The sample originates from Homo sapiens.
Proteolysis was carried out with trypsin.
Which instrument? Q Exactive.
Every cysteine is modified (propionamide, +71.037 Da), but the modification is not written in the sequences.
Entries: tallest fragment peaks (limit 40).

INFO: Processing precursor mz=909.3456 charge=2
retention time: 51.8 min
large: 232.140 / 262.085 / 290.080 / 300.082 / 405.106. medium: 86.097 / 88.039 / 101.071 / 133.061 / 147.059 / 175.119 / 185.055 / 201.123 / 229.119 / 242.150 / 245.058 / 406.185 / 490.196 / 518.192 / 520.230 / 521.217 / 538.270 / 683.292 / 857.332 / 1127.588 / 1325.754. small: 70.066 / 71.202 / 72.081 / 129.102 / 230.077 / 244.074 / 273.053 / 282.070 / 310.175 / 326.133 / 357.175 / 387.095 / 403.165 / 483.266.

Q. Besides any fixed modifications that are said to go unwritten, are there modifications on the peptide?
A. No, none.

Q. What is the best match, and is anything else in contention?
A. DCDLQEDACYNCGR (near certain)

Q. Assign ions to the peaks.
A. 175.12 is y1, 232.14 is y2, 406.19 is y3, 520.23 is y4, 683.29 is y5, 857.33 is y6, 290.08 is b2, 405.11 is b3, 518.19 is b4, 387.10 is b3-H2O, 88.04 is a1, 262.09 is a2, 490.20 is a4, 201.12 is internal DL-CO, 229.12 is internal DL, 242.15 is internal LQ, 357.18 is internal DLQ, 403.17 is internal CDL, 86.10 is immonium L/I, 101.07 is immonium Q

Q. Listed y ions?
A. y1, y2, y3, y4, y5 and y6.

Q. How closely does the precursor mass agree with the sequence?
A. That is an error of -2.7 ppm, since the calculated m/z is 909.3480.

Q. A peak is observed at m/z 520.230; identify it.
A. That's y4 at m/z 520.230, in other words the last 4 residues (NCGR), charge 1+.